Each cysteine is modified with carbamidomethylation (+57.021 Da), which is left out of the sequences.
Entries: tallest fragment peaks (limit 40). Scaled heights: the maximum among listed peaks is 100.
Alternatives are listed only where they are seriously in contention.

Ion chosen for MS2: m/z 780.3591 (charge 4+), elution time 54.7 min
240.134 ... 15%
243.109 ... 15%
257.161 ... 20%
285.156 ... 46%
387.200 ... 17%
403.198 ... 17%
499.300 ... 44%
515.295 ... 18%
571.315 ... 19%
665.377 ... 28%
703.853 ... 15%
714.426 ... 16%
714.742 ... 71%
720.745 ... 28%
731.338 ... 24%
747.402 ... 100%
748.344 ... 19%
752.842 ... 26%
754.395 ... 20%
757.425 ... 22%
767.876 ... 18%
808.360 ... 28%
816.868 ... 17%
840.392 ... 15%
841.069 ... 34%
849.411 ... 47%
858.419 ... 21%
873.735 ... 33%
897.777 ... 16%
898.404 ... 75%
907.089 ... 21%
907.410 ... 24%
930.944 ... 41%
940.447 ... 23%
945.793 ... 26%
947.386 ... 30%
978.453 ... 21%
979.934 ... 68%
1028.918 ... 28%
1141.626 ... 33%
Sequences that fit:
1. NAGSAVTMSDEHANKPAES[Phospho]PTSVLEKPDR | leaning
2. NAGS[Phospho]AVTMSDEHANKPAESPTSVLEKPDR | doubtful
The doubt is over which residue is modified.
Protein match: Zinc finger protein 407 (ZNF407, Q9C0G0)
Residues: 934-962
Taxon: Homo sapiens
Peak assignments under the best match:
| m/z | ion |
|---|---|
| 243.11 | b3 |
| 387.20 | y3 |
| 515.30 | y4 |
| 571.32 | y10(2+) |
| 754.40 | y14-H3PO4(2+) |
| 757.43 | y6 |
| 858.42 | y15-H2O(2+) |
| 873.74 | y23(3+) |
| 978.45 | y27(3+) |
| 1141.63 | y10 |

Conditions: Sample from Homo sapiens. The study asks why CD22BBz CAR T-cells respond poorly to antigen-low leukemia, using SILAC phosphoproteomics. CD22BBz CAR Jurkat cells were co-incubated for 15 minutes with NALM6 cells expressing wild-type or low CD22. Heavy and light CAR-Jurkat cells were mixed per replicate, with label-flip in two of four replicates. Recorded for this sample: strain: Jurkat (CD22BBz CAR clone) co-incubated with NALM6; material: cells; time: 15 min co-incubation; extract: phosphopeptides (TiO2 and Fe-NTA enrichment); fraction: high pH fraction 5. Cleavage enzyme: trypsin. How were the spectra acquired? On Q Exactive HF-X, using HCD.